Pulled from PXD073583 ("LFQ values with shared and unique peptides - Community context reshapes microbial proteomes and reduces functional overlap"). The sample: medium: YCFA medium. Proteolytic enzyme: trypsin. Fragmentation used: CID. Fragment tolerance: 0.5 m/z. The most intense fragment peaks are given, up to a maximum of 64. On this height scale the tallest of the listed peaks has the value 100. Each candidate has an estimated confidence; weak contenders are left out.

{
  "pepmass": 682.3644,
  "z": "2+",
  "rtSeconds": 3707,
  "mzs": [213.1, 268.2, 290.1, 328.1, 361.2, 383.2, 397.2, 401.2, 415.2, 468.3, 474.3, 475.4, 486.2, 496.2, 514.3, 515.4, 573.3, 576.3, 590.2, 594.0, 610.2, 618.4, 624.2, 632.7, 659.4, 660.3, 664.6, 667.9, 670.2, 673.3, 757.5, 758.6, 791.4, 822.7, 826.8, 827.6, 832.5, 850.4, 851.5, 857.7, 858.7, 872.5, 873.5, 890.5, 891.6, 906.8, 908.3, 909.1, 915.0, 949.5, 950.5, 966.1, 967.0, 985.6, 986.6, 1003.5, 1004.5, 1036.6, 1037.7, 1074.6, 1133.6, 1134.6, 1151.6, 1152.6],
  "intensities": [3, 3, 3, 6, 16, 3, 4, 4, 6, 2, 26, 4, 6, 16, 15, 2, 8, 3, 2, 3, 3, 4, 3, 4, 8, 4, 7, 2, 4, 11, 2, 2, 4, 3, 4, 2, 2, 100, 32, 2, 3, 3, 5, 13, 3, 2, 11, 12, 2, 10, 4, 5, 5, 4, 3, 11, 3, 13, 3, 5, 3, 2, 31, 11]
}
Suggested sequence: VLDSVYNVIADR
Match probability: 99%
Modifications: none
Chemical formula: C60H98N16O20
Error: -0.1 ppm
Explained intensity: 77%
Cleavages seen: 8 of 11
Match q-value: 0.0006
From protein: Histidine biosynthesis bifunctional protein HisIE (hisI, A0A1M5ZGB8)
Protein's organism: Butyrivibrio fibrisolvens
Residues the ladder does not order: V1-L2, Y6-N7, D11-R12
Ions assigned: 290.1 -> y2, 361.2 -> y3, 474.3 -> y4, 573.3 -> y5, 850.4 -> y7, 949.5 -> y8, 1036.6 -> y9, 1151.6 -> y10, 576.3 -> y10^2, 213.1 -> b2, 328.1 -> b3, 415.2 -> b4, 514.3 -> b5, 791.4 -> b7, 890.5 -> b8, 1003.5 -> b9, 1074.6 -> b10, 832.5 -> y7-18, 1133.6 -> y10-18, 397.2 -> b4-18, 496.2 -> b5-18, 659.4 -> b6-18, 872.5 -> b8-18, 873.5 -> b8-17, 486.2 -> a5, 673.3 -> precursor-18^2, 515.4 -> b5 iso1, 660.3 -> b6-18 iso1, 851.5 -> y7 iso1, 891.6 -> b8 iso1, 950.5 -> y8 iso1, 1004.5 -> b9 iso1, 1037.7 -> y9 iso1, 1152.6 -> y10 iso1